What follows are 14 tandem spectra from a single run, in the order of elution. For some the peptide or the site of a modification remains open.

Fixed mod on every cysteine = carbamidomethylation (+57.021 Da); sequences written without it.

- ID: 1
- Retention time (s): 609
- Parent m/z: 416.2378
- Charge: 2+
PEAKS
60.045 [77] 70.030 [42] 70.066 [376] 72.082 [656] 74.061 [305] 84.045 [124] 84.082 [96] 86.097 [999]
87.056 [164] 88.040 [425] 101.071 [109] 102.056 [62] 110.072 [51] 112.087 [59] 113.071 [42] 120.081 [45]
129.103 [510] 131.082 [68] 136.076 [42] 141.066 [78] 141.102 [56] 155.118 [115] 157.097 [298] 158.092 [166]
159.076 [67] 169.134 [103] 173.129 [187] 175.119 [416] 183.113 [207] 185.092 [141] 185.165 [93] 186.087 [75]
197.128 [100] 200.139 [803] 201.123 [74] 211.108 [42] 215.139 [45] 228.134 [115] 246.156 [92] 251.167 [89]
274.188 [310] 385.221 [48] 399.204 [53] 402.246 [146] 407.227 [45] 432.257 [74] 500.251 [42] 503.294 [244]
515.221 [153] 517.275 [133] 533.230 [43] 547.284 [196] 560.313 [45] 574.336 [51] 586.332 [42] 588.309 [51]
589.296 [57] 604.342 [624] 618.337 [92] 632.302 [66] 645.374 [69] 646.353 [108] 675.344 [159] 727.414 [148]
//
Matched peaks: Imm-V = 72.082, Imm-T = 74.061, Imm-Q-NH3 = 84.045, Imm-L/I = 86.097, a1 = 87.056, Imm-Q = 101.071, Imm-R-NH3 = 112.087, y1-NH3 = 158.092, y1 = 175.119, internal LT-H2O = 197.128, a2 = 200.139, b2-NH3 = 211.108, internal LT = 215.139, b2 = 228.134, y2 = 274.188, y3-NH3 = 385.221, y3 = 402.246, y4 = 503.294, y5-H2O = 586.332, y5 = 604.342
Top hit: NLTTQVR
Match confidence: near certain
Modified residues: none; Matched intensity: 52%; Bonds covered: 5 of 6; Residues whose order the peaks leave open: N1-L2

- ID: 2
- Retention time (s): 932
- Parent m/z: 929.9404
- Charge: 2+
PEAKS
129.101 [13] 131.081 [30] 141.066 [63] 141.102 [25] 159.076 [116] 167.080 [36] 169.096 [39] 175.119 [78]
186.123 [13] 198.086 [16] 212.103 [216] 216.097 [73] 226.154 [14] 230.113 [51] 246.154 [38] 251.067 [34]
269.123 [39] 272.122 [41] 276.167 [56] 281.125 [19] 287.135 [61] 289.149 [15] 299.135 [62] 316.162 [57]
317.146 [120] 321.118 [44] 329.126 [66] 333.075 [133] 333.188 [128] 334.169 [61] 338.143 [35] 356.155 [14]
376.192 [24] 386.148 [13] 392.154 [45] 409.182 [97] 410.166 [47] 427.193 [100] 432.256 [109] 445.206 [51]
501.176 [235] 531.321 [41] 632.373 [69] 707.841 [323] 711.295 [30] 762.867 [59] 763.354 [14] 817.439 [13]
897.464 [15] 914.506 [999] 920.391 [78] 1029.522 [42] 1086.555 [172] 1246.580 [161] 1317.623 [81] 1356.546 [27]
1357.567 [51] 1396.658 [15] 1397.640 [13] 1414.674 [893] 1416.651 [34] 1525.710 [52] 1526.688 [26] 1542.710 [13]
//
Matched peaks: a2 = 131.081, b2-H2O = 141.066, internal PA-CO = 141.102, b2 = 159.076, internal PA = 169.096, y1 = 175.119, internal SQ-H2O = 198.086, b3-H2O = 212.103, internal SQ = 216.097, b3 = 230.113, y2 = 246.154, internal ASQ-H2O = 269.123, internal ASQ = 287.135, a4 = 289.149, b4-H2O = 299.135, y3-NH3 = 316.162, b4 = 317.146, internal PAC = 329.126, y3 = 333.188, internal PACG = 386.148, b5-H2O = 427.193, y4 = 432.256, b5 = 445.206, internal PACGD = 501.176, y5 = 531.321, y6 = 632.373, y14(2+) = 707.841, y15-H2O(2+) = 762.867, y15-NH3(2+) = 763.354, y9 = 914.506, y11 = 1086.555, y12 = 1246.580, y13 = 1317.623, y14-H2O = 1396.658, y14-NH3 = 1397.640, y14 = 1414.674, y15-NH3 = 1525.710, b16 = 1526.688
Top hit: GTASQPACGDPGQTVVSAR
Match confidence: near certain
Modified residues: only the fixed ones; Matched intensity: 82%; Bonds covered: 14 of 18; From protein: Uncharacterized protein (MXAN_1365, Q1DCK1); Residues whose order the peaks leave open: G1-T2, G9-D10, P11-Q13

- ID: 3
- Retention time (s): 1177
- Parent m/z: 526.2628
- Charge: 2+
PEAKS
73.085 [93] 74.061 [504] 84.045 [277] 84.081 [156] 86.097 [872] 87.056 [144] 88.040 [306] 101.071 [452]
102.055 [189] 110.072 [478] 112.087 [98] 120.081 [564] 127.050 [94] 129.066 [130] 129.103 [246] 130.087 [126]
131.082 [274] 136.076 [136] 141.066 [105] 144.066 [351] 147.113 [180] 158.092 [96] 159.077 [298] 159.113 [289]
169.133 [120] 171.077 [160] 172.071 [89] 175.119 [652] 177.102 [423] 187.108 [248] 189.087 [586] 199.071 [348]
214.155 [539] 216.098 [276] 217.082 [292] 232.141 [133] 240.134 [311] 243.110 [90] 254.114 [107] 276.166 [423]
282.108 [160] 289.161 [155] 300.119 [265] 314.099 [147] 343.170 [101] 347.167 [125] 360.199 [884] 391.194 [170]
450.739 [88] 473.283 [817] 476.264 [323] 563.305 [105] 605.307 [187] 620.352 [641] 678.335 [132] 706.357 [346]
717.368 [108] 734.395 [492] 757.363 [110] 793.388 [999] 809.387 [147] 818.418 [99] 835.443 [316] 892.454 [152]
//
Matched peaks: Imm-T = 74.061, Imm-L/I = 86.097, Imm-N = 87.056, a1 = 88.040, Imm-R-NH3 = 112.087, Imm-F = 120.081, y1-NH3 = 158.092, y1 = 175.119, a2 = 189.087, b2-H2O = 199.071, internal TN = 216.098, b2 = 217.082, y2 = 289.161, b3-H2O = 300.119, y3-NH3 = 343.170, y3 = 360.199, y4 = 473.283, y5 = 620.352, y6-NH3 = 717.368, y6 = 734.395, y7-NH3 = 818.418, y7 = 835.443
Top hit: DTTNFIANR
Match confidence: near certain
Modified residues: none; Matched intensity: 47%; Bonds covered: 7 of 8; From protein: 3-hydroxyacyl-CoA dehydrogenase (MXAN_5136, Q1D233); Residues whose order the peaks leave open: D1-T2

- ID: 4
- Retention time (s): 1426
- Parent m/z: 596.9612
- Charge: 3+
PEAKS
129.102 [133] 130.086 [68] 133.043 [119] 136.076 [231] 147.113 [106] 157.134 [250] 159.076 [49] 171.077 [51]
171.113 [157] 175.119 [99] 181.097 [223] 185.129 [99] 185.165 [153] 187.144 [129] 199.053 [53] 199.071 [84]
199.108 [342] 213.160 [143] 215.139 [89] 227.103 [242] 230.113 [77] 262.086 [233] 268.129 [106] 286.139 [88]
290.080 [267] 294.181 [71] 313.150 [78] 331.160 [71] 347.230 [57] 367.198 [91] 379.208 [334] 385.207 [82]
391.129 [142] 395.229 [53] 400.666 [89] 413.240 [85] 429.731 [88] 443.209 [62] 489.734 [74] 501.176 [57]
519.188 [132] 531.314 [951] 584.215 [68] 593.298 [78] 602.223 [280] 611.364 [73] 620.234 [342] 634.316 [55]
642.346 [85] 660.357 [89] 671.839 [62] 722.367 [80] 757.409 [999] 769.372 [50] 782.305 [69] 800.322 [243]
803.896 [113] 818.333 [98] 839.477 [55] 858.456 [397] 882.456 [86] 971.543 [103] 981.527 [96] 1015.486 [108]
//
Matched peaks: y1-H2O = 129.102, y1-NH3 = 130.086, a1 = 133.043, y1 = 147.113, internal TG = 159.076, internal TP-CO = 171.113, internal TP-H2O = 181.097, internal TI-CO = 187.144, internal TP = 199.108, internal TI = 215.139, internal PE = 227.103, internal TGA = 230.113, a2 = 262.086, internal PST-H2O = 268.129, internal PST = 286.139, b2 = 290.080, internal TGAT = 331.160, y3 = 347.230, y7(2+) = 379.208, internal PSTV = 385.207, b3 = 391.129, internal TPTI = 413.240, y8(2+) = 429.731, b5-H2O = 501.176, b5 = 519.188, y5 = 531.314, b6-H2O = 602.223, b6 = 620.234, y6-H2O = 642.346, y6 = 660.357, y7 = 757.409, b8-H2O = 800.322, b8 = 818.333, y8 = 858.456, y9 = 971.543
Top hit: CETGATPTITPEPSTVK
Match confidence: near certain
Modified residues: only the fixed ones; Matched intensity: 73%; Bonds covered: 11 of 16; From protein: Uncharacterized protein (MXAN_7212, Q1CW98); Residues whose order the peaks leave open: C1-E2, G4-A5, P7-T8, P13-S14, T15-V16

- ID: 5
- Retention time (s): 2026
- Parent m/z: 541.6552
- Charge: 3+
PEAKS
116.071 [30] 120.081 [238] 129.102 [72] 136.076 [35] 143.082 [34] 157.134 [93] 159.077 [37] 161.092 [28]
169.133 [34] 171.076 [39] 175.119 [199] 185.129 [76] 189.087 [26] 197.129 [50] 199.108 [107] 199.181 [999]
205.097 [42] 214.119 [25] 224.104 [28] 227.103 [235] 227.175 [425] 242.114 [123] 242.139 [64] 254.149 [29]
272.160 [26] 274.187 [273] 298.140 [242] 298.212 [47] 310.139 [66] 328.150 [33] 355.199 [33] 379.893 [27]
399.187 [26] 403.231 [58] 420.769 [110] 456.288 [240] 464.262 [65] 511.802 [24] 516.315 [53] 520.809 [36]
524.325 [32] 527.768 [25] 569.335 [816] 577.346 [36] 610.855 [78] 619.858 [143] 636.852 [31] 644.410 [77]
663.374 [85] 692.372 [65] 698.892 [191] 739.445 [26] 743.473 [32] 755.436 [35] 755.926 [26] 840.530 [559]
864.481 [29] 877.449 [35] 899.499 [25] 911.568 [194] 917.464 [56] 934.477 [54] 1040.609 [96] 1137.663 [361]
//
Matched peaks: internal LA-CO = 157.134, internal AS = 159.077, internal ST-CO = 161.092, internal PV-CO = 169.133, internal ST-H2O = 171.076, y1 = 175.119, internal LA = 185.129, internal ST = 189.087, internal PV = 197.129, internal TP = 199.108, a2 = 199.181, internal PE = 227.103, b2 = 227.175, internal LAS-H2O = 254.149, internal LAS = 272.160, y2 = 274.187, internal PEA = 298.140, b3 = 298.212, internal TPE-H2O = 310.139, internal TPE = 328.150, internal TPEA = 399.187, y3 = 403.231, y7(2+) = 420.769, y8(2+) = 456.288, y9-H2O(2+) = 511.802, y4 = 516.315, y9(2+) = 520.809, y10(2+) = 569.335, y11(2+) = 619.858, y5 = 644.410, y12(2+) = 663.374, y13(2+) = 698.892, y6 = 743.473, y14(2+) = 755.436, y7 = 840.530, y8 = 911.568, y9 = 1040.609, y10 = 1137.663
Top hit: ILASTPEAPVKIEVR
Match confidence: near certain
Modified residues: none; Matched intensity: 82%; Bonds covered: 14 of 14; From protein: Adventurous gliding motility protein CglB (cglB, Q1D7V5); Residues whose order the peaks leave open: none

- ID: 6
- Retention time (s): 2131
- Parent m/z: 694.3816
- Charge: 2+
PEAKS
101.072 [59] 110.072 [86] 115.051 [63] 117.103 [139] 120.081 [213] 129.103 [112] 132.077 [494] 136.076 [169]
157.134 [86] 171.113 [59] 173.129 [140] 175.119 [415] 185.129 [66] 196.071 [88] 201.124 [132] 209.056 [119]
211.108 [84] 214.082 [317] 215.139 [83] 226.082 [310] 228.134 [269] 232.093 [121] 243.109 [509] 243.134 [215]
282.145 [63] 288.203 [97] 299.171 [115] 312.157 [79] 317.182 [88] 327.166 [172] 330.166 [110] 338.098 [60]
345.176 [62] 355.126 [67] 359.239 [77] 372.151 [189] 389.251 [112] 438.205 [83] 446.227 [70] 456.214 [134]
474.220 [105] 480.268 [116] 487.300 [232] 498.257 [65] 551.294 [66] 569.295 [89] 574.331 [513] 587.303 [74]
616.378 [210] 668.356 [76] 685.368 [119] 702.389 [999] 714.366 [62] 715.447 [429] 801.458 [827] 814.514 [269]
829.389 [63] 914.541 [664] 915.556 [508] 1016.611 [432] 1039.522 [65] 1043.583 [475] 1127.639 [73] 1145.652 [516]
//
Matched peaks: Imm-Q = 101.072, internal AL-CO = 157.134, internal SL-CO = 173.129, y1 = 175.119, internal AL = 185.129, internal SL = 201.124, b3-H2O = 214.082, internal LE-CO = 215.139, internal VQ = 228.134, b3 = 232.093, internal LE = 243.134, y2 = 288.203, internal SLE-H2O = 312.157, a4 = 317.182, b4-H2O = 327.166, internal SLE = 330.166, b4 = 345.176, y3 = 359.239, a5 = 446.227, b5 = 474.220, y5 = 487.300, b6-H2O = 569.295, y6 = 574.331, b6 = 587.303, b7-H2O = 668.356, y7 = 702.389, y8 = 801.458, y9 = 914.541, y10 = 1043.583
Top hit: GSSLELVQSGAALR
Match confidence: near certain
Modified residues: none; Matched intensity: 52%; Bonds covered: 10 of 13; From protein: Efflux transporter, HAE1 family, outer membrane efflux protein (MXAN_5030, Q1D2D8); Residues whose order the peaks leave open: G1-S3, G10-A11
Probable second peptide in the scan: NQETTVVNITLR [z=2] - b2 = 243.109, b3 = 372.151, y3 = 389.251, y5 = 616.378, y6 = 715.447, y7 = 814.514, y8 = 915.556, y9 = 1016.611, y10 = 1145.652

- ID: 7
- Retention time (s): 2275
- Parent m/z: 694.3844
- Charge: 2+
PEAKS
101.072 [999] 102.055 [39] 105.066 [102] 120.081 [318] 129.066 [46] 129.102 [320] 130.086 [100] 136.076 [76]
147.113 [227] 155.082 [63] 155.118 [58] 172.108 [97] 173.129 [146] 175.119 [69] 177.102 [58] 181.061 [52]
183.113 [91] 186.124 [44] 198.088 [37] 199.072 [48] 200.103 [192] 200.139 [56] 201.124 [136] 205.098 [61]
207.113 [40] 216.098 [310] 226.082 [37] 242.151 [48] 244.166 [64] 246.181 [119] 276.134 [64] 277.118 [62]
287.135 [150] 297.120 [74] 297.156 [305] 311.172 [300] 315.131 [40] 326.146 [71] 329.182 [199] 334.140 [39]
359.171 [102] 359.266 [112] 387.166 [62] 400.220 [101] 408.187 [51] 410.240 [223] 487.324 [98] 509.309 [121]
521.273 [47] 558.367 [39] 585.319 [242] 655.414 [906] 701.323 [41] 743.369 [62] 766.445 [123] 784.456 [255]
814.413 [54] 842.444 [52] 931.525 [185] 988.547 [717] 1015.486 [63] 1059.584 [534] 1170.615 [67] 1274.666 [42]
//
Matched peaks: Imm-Q = 101.072, Imm-E = 102.055, Imm-F = 120.081, internal AG = 129.066, y1-H2O = 129.102, y1-NH3 = 130.086, y1 = 147.113, internal QA-CO = 172.108, a2 = 173.129, internal GF-CO = 177.102, b2-H2O = 183.113, internal SQ-H2O = 198.088, internal QA = 200.103, b2 = 201.124, internal GF = 205.098, internal SQ = 216.098, internal QL = 242.151, y2 = 246.181, internal AGF = 276.134, internal FE = 277.118, internal SQA = 287.135, internal PAQ = 297.156, b3-H2O = 311.172, b3 = 329.182, internal GFE = 334.140, y3 = 359.266, b4 = 400.220, internal PAQL = 410.240, y4 = 487.324, internal PAQLV = 509.309, y5 = 558.367, y11-H2O(2+) = 585.319, y6 = 655.414, y7-H2O = 766.445, y7 = 784.456, y8 = 931.525, y9 = 988.547, y10 = 1059.584, y11-NH3 = 1170.615, y12 = 1274.666
Top hit: LSQAGFEPAQLVK
Match confidence: toss-up
Could also be: LSQAGFEPAQIVK [toss-up]

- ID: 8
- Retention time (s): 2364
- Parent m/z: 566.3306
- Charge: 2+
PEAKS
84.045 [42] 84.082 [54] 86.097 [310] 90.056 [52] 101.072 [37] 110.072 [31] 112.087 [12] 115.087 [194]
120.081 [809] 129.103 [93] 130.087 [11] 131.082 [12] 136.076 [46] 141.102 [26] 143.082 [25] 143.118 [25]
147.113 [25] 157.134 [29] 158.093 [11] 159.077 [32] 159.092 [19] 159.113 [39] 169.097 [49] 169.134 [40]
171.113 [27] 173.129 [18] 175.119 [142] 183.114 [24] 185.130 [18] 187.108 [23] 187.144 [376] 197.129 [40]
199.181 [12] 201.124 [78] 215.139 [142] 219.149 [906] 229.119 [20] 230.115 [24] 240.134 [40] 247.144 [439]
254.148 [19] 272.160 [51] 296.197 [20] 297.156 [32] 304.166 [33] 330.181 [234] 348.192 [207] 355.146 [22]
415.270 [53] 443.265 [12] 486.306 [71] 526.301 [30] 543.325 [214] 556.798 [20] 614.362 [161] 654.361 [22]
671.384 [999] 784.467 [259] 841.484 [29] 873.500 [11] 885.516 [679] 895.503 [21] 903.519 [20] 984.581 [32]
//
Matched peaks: Imm-L/I = 86.097, Imm-R-NH3 = 112.087, Imm-F = 120.081, internal LG-CO = 143.118, y1-NH3 = 158.093, internal LG = 171.113, internal VT-CO = 173.129, y1 = 175.119, internal VT-H2O = 183.114, internal TL-CO = 187.144, internal TL-H2O = 197.129, internal VT = 201.124, internal TL = 215.139, a2 = 219.149, b2 = 247.144, internal TLG-H2O = 254.148, internal TLG = 272.160, b3-H2O = 330.181, b3 = 348.192, y9(2+) = 443.265, y4 = 486.306, y5-NH3 = 526.301, y5 = 543.325, y6 = 614.362, y7-NH3 = 654.361, y7 = 671.384, y8 = 784.467, y9 = 885.516, y10 = 984.581
Top hit: FVTLGAGPLTR
Match confidence: near certain
Modified residues: none; Matched intensity: 84%; Bonds covered: 8 of 10; From protein: Lipoprotein (MXAN_0534, Q1DEX0); Residues whose order the peaks leave open: P8-T10

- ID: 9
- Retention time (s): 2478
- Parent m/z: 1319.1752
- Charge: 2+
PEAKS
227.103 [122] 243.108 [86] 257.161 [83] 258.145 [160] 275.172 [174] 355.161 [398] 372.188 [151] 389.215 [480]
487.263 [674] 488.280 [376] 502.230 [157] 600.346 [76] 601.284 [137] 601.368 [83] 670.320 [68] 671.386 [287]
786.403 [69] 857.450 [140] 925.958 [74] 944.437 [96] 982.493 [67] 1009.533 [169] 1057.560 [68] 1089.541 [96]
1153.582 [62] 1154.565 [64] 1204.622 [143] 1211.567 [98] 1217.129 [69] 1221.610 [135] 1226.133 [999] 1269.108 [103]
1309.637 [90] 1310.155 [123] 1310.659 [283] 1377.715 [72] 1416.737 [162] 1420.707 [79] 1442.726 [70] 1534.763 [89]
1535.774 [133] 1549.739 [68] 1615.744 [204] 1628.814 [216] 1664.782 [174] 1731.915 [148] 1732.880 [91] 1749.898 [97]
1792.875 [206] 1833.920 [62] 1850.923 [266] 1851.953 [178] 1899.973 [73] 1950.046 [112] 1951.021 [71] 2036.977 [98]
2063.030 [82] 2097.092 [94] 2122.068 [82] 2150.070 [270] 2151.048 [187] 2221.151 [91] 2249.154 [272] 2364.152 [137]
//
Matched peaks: internal PE = 227.103, internal NQ = 243.108, y2-H2O = 257.161, y2-NH3 = 258.145, y2 = 275.172, internal PEQ = 355.161, y3-NH3 = 372.188, y3 = 389.215, y4 = 488.280, internal PEQF = 502.230, y5 = 601.368, b6-H2O = 670.320, y9 = 1009.533, y22-H2O(2+) = 1217.129, y11 = 1221.610, y22(2+) = 1226.133, prec-H2O(2+) = 1310.155, prec-NH3(2+) = 1310.659, y12 = 1377.715, b13 = 1416.737, b15 = 1628.814, y16-H2O = 1731.915, y16-NH3 = 1732.880, y16 = 1749.898, y17-NH3 = 1833.920, y18 = 1950.046, b19 = 2036.977, y19 = 2097.092, a20 = 2122.068, b20 = 2150.070, a21 = 2221.151, b21 = 2249.154
Top hit: SVPEQFVTSSVVRPDSASYIVNQK
Match confidence: very likely
Modified residues: none; Matched intensity: 58%; Bonds covered: 11 of 23; From protein: Flp pilus assembly protein CpaB (MXAN_4652, Q1D3F5); Residues whose order the peaks leave open: S1-V2, P3-Q5, V7-T8, S9-V12, P14-D15, S16-Y19, Q23-K24

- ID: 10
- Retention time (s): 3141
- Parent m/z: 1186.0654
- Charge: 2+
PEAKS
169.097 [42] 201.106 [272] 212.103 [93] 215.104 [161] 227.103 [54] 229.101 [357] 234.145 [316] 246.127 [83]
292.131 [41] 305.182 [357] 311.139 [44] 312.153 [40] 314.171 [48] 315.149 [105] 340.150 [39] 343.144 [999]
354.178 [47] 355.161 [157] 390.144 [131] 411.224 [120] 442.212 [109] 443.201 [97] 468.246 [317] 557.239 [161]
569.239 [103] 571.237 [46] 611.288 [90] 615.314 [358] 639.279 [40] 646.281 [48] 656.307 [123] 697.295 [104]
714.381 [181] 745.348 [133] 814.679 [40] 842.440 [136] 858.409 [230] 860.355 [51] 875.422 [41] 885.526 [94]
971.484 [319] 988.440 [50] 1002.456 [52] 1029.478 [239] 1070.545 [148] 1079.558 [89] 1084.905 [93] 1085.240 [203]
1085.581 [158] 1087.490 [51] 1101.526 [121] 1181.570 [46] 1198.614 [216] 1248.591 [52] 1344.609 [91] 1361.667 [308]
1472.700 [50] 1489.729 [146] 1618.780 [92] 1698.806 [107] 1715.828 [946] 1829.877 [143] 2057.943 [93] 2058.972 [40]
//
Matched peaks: internal PM-CO = 201.106, internal NP = 212.103, b2 = 215.104, internal PE = 227.103, internal PM = 229.101, y2 = 234.145, internal QY = 292.131, y3 = 305.182, internal FY = 311.139, internal DVP = 312.153, b3 = 314.171, internal PMN = 343.144, internal PEQ = 355.161, b4 = 411.224, internal VPMN = 442.212, y4 = 468.246, internal PMNPE = 569.239, y5 = 615.314, b6-NH3 = 639.279, internal PEQYQ = 646.281, b6 = 656.307, internal PMNPEQ = 697.295, y6 = 714.381, internal PEQYQV = 745.348, y7 = 842.440, y14(2+) = 858.409, y8 = 971.484, y17(2+) = 1029.478, y9 = 1070.545, y10 = 1198.614, y11 = 1361.667, y12-NH3 = 1472.700, y12 = 1489.729, y13 = 1618.780, y14-NH3 = 1698.806, y14 = 1715.828, y15 = 1829.877
Top hit: VDVPMNPEQYQVEQVFYASK
Match confidence: near certain
Modified residues: none; Matched intensity: 78%; Bonds covered: 17 of 19; From protein: prolyl oligopeptidase (pep, Q1DAS8); Residues whose order the peaks leave open: V1-D2, S19-K20

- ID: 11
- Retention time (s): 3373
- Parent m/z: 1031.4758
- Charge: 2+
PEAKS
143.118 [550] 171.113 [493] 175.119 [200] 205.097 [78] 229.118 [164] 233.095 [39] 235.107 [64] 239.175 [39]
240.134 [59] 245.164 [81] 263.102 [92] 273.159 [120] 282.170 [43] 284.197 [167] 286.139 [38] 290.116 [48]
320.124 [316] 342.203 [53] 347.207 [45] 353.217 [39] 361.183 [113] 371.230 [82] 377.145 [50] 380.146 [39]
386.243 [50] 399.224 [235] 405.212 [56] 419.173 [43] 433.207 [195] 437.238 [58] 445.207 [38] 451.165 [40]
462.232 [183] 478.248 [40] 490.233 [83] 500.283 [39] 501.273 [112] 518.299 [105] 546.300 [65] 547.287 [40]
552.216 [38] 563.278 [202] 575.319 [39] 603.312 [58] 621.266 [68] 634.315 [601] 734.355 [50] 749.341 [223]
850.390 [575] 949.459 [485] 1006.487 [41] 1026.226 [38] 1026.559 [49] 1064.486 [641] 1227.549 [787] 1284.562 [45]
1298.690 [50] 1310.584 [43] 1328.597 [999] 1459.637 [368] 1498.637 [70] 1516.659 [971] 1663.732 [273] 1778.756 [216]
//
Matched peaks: a2 = 143.118, b2 = 171.113, y1 = 175.119, internal FG = 205.097, internal LD = 229.118, internal MT = 233.095, internal DF-CO = 235.107, internal DF = 263.102, b3 = 284.197, internal GMT = 290.116, internal DFG = 320.124, internal ILD = 342.203, y3 = 361.183, a4 = 371.230, internal TYD = 380.146, b4 = 399.224, internal LDFG = 433.207, y4-NH3 = 445.207, internal DFGM = 451.165, y4 = 462.232, y5 = 563.278, a6 = 575.319, b6 = 603.312, y6 = 634.315, b7 = 734.355, y7 = 749.341, y8 = 850.390, y9 = 949.459, y10 = 1064.486, y11 = 1227.549, y12-H2O = 1310.584, y12 = 1328.597, y13 = 1459.637, y14-H2O = 1498.637, y14 = 1516.659, y15 = 1663.732, y16 = 1778.756
Top hit: GILDFGMTYDVTDATTGER
Match confidence: near certain
Modified residues: none; Matched intensity: 86%; Bonds covered: 16 of 18; From protein: Uncharacterized protein (MXAN_6981, Q1CWX8); Residues whose order the peaks leave open: G1-I2, G17-E18

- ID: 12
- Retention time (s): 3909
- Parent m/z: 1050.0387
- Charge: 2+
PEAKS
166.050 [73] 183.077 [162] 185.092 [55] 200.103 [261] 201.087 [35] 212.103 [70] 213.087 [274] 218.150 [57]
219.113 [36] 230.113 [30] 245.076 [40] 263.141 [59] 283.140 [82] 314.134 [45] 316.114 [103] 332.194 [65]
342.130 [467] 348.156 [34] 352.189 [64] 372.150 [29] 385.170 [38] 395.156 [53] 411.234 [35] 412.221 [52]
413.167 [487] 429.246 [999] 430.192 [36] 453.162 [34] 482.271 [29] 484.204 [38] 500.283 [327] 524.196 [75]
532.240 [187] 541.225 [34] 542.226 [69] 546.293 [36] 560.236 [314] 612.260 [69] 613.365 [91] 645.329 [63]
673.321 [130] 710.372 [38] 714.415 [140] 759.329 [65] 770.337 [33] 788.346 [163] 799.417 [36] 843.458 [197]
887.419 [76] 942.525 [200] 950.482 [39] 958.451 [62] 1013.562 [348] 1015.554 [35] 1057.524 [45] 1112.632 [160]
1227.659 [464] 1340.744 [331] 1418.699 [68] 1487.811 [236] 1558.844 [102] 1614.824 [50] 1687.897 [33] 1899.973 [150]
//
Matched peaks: b2-NH3 = 183.077, internal PD-CO = 185.092, b2 = 200.103, internal EA = 201.087, internal PN = 212.103, internal PD = 213.087, y2 = 218.150, internal AF = 219.113, internal DE = 245.076, internal APN = 283.140, internal DEA = 316.114, y3 = 332.194, internal PDE = 342.130, internal EAF = 348.156, b4-NH3 = 395.156, y4-H2O = 411.234, y4-NH3 = 412.221, internal PDEA = 413.167, y4 = 429.246, y5 = 500.283, b5-NH3 = 524.196, b5 = 541.225, internal PDEAF = 560.236, b6 = 612.260, y6 = 613.365, internal PDEAFI = 673.321, y7 = 714.415, b7 = 759.329, y8 = 843.458, y9 = 942.525, y18(2+) = 950.482, y10 = 1013.562, y11 = 1112.632, y12 = 1227.659, y13 = 1340.744, y14 = 1487.811, y15 = 1558.844, y16 = 1687.897, y18 = 1899.973
Top hit: AQPDEAFIDVAVETLAPNAK
Match confidence: near certain
Modified residues: none; Matched intensity: 83%; Bonds covered: 16 of 19; From protein: 28 kDa outer membrane protein (MXAN_7203, Q1CWA7); Residues whose order the peaks leave open: A1-Q2, P3-D4, A19-K20

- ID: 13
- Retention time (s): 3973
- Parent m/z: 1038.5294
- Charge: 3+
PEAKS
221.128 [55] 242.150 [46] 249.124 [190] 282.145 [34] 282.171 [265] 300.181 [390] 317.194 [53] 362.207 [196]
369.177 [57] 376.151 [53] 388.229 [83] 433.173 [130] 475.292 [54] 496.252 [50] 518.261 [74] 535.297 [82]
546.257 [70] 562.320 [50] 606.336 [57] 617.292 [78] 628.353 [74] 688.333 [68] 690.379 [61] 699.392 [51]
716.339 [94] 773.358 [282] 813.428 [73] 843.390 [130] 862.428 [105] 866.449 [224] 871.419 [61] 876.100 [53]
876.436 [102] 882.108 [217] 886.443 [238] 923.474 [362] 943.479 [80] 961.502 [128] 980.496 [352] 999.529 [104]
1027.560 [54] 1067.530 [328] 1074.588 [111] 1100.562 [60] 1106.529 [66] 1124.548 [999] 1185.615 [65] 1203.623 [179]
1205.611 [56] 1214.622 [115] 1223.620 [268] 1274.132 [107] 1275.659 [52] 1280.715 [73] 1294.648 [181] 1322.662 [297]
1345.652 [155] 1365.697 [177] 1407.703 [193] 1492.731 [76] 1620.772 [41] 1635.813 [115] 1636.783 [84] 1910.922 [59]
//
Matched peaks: a2 = 221.128, internal GIA = 242.150, b2 = 249.124, y3 = 317.194, b3 = 362.207, internal PDY = 376.151, y4 = 388.229, internal PDYG = 433.173, b4 = 475.292, y5 = 535.297, internal PDYGI = 546.257, b5 = 562.320, y6 = 606.336, internal PDYGIA = 617.292, b7 = 690.379, b9 = 862.428, y8 = 866.449, y9 = 923.474, b10-H2O = 943.479, b10 = 961.502, y10 = 980.496, y11 = 1067.530, b11 = 1074.588, y12-H2O = 1106.529, y12 = 1124.548, b12-H2O = 1185.615, b12 = 1203.623, y13-H2O = 1205.611, y13 = 1223.620, y14 = 1294.648, y15 = 1365.697, b16 = 1635.813, y20 = 1910.922
Top hit: TFILSGAGDVIEPDYGIAAVGSGGPYAFAAAR
Match confidence: near certain
Modified residues: none; Matched intensity: 58%; Bonds covered: 22 of 31; From protein: ATP-dependent protease subunit HslV (hslV, Q1D802); Residues whose order the peaks leave open: T1-F2, G6-A7, G8-D9, P13-G16, P25-Y26, A30-R32
Probable second peptide in the scan: LRVPATLATELDITQGCTFTLNAGPIWR [z=3] - y5 = 628.353, y6 = 699.392, b12 = 1280.715, y13 = 1492.731

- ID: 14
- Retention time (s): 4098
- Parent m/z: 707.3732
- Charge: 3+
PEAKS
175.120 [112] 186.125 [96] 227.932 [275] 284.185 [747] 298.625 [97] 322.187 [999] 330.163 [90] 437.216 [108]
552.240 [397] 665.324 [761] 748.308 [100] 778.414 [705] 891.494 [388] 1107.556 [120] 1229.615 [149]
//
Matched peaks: y1 = 175.120, b2 = 186.125, y2 = 322.187, y3 = 437.216, y4 = 552.240, y5 = 665.324, y6 = 778.414, y7 = 891.494, y9 = 1107.556, b12 = 1229.615
Top hit: GKPVTSAMQLSEILLDDFR
Match confidence: near certain
Modified residues: none; Matched intensity: 75%; Bonds covered: 9 of 18; From protein: Aminotransferase (MXAN_3386, Q1D6Z0); Residues whose order the peaks leave open: G1-K2, P3-L10, S11-E12

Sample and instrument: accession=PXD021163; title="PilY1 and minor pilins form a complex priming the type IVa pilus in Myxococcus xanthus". Organism(s): Myxococcus xanthus DK 1622. Recorded for this sample: strain: DK1622 derivative. Enzymatic digestion was performed using trypsin. The spectra were recorded on Q Exactive.